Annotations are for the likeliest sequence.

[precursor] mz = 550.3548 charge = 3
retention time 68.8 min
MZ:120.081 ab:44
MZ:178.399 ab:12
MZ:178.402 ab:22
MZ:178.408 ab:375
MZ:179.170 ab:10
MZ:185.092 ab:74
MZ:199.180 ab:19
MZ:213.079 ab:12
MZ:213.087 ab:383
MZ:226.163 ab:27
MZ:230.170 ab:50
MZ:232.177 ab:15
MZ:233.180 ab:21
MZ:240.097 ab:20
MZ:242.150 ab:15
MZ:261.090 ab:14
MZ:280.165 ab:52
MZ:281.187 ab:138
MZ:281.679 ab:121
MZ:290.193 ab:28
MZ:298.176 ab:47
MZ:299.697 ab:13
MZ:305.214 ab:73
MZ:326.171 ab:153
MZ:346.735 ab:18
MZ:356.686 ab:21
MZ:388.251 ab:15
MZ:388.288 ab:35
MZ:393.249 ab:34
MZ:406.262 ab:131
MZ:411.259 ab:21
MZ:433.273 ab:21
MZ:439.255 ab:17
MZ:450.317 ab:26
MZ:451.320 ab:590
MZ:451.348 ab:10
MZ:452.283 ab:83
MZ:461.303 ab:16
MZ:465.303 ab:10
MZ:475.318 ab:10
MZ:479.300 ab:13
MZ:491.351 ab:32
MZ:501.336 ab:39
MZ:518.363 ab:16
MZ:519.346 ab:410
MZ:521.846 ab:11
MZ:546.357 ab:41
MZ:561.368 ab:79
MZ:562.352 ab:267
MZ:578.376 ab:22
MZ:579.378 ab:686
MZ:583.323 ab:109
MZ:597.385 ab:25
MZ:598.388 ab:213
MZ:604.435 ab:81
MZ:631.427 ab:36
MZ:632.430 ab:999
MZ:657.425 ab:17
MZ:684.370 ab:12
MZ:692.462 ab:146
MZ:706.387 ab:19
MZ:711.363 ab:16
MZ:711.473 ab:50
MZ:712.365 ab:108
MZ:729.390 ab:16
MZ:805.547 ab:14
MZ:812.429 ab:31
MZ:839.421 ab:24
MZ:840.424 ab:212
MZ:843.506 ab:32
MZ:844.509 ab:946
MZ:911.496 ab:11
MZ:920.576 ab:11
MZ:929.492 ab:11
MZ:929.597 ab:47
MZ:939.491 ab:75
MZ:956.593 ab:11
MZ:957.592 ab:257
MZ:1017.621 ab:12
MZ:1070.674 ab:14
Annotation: internal-PD-CO at 185.092 | internal-PD at 213.087 | y1++ at 226.163 | internal-IQ at 242.150 | y2-NH3++ at 281.679 | y2++ at 290.193 | cleaved tag at 305.214 | internal-LPD at 326.171 | y3++ at 346.735 | b1 at 406.262 | internal-LLPD at 439.255 | y1 at 451.320 | a2 at 491.351 | b2-H2O at 501.336 | b2 at 519.346 | y2-H2O at 561.368 | y2-NH3 at 562.352 | y2 at 579.378 | a3 at 604.435 | b3 at 632.430 | y3 at 692.462 | b4-H2O at 711.473 | y4 at 805.547 | b5 at 844.509 | y5 at 920.576 | a6 at 929.597 | b6 at 957.592 | y6 at 1017.621 | b7 at 1070.674
ID: (+304.21)-TLLPDLIQK(+304.21) 99%
Molecular formula: C64[13C]14H135N13[15N]4O20; Calculated monoisotopic mass: 1648.0420 Da; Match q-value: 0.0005; Termini: one end was not made by the enzyme; Order not shown by the fragments: none

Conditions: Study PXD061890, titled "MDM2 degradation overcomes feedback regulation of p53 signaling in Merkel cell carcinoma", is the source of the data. Species of origin: Homo sapiens. Proteolysis was carried out with trypsin. Instrument = Orbitrap Fusion Lumos; fragmentation = HCD.